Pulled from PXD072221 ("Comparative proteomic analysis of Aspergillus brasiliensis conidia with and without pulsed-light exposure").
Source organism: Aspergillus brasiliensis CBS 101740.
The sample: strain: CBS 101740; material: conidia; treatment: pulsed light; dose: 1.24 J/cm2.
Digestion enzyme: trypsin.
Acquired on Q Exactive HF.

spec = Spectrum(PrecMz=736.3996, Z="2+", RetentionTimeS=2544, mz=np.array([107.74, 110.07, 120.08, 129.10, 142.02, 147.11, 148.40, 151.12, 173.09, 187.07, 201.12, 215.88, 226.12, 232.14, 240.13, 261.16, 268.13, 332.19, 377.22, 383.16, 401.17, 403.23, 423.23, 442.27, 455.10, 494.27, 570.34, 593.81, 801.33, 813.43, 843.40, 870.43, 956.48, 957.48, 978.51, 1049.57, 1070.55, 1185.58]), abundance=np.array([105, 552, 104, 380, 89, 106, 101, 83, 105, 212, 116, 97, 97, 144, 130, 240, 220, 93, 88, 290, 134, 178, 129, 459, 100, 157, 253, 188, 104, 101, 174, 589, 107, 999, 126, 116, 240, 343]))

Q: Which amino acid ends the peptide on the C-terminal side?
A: Lysine, symbol K.

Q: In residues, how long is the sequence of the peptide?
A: The peptide has 14 residues.

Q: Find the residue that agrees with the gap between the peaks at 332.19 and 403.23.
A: The gap amounts to 71.04; the matching residue is alanine (A) at residue mass 71.04.

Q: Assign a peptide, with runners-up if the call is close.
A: TAIHAYADLIAANK (prob. 99%)

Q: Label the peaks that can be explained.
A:
  110.07 immonium H
  129.10 y(1)-H2O
  147.11 y(1)
  173.09 b(2)
  261.16 y(2)
  332.19 y(3)
  403.23 y(4)
  423.23 b(4)
  494.27 b(5)
  593.81 y(11)²⁺
  843.40 b(8)
  956.48 b(9)
  978.51 y(9)
  1049.57 y(10)
Looks chimeric with: EGVDLSGQDQPLGR (2+), giving b(2) 187.07, y(2) 232.14, b(4) 401.17, y(4) 442.27, y(5) 570.34, y(7) 813.43, y(9) 957.48, y(10) 1070.55, y(11) 1185.58